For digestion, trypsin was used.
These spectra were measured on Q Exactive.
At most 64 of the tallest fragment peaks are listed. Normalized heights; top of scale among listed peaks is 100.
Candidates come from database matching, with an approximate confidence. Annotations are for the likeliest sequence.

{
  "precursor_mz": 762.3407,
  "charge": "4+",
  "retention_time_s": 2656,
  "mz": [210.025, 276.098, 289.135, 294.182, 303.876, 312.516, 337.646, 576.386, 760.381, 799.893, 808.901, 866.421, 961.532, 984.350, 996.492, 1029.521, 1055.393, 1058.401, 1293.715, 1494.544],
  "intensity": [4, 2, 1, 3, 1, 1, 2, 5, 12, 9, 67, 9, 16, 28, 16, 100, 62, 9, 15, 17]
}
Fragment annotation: y2 = 294.182; y9 = 1029.521; y13(2+) = 760.381; y14(2+) = 808.901; y17(2+) = 996.492; b8 = 984.350; b9 = 1055.393; y14-18(2+) = 799.893; int(C(+57.02)K) = 289.135
Possible peptides:
* KDEYC(+57.02)C(+57.02)AGAFNNPTTC(+57.02)KPSSYSTLFK: possible, 60%
Precursor neutral mass: 3045.334 Da